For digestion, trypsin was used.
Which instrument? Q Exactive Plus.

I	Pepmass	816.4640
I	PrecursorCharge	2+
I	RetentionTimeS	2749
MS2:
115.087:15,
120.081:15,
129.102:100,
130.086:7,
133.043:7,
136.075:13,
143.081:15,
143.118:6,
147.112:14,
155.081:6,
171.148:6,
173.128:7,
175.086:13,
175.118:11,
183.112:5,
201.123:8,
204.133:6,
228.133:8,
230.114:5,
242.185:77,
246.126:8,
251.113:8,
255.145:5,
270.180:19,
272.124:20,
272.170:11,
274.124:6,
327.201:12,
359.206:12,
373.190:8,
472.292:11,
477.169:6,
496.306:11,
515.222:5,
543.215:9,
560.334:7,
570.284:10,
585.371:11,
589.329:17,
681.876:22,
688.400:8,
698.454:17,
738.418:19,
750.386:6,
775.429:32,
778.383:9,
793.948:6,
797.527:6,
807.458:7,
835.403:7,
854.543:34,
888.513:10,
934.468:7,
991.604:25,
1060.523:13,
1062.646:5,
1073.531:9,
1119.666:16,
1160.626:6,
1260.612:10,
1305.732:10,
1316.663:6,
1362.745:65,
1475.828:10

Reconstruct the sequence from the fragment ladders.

The precursor appears at m/z 816.4640 with charge 2+; its neutral mass is 1630.913 Da.

In the y series, reading runs from the C-terminus and begins at water plus a proton (19.018):
y1 175.118: +156.100 = R
y2 272.170: +97.052 = P
y3 359.206: +87.036 = S
y4 472.292: +113.086 = L/I
y5 585.371: +113.079 = L/I
y6 698.454: +113.083 = L/I
y7 797.527: +99.073 = V
y8 854.543: +57.016 = G
y9 991.604: +137.061 = H
y10 1062.646: +71.042 = A
y11 1119.666: +57.020 = G
y ion 1305.732: +186.066 = possibly W, or A + D, or E + G (order not shown)
y ion 1362.745: +57.013 = G
y ion 1475.828: +113.083 = L/I
MH+ - last y ion: 156.09 = V with the terminal +57.02

b fragments, read from the N-terminus, starting with one proton (1.007):
b2 270.180: +269.173 = possibly L/I + R (order not shown)
b3 327.201: +57.021 = G
b ion 570.284: +243.083 = possibly D + Q, or E + N, or G + W (order not shown)
b ion 778.383: +208.099 = possibly A + H (order not shown)
b ion 835.403: +57.020 = G
b ion 934.468: +99.065 = V

Reading, N- to C-terminus: [Carbamidomethyl]-VLG<186.066>GAHGVLLLSPR (unresolved stretches are given as masses). Read L as L or I.

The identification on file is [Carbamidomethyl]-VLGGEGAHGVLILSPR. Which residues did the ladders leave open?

- GE: calculated 186.064, observed 186.066
The whole peptide comes to 1630.915 Da, against 1630.913 measured.

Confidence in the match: high
Ions assigned: 129.102 a1, 173.128 LS-CO internal, 175.118 y1, 183.112 LS-H2O internal, 201.123 LS internal, 228.133 LGG internal, 242.185 a2, 255.145 y2-NH3, 270.180 b2, 272.170 y2, 327.201 b3, 359.206 y3, 472.292 y4, 496.306 y9++, 560.334 y11++, 570.284 b6, 585.371 y5, 681.876 y14++, 698.454 y6, 738.418 y15++, 750.386 a8, 778.383 b8, 797.527 y7, 807.458 precursor-H2O++, 835.403 b9, 854.543 y8, 934.468 b10, 991.604 y9, 1062.646 y10, 1119.666 y11, 1305.732 y13, 1362.745 y14, 1475.828 y15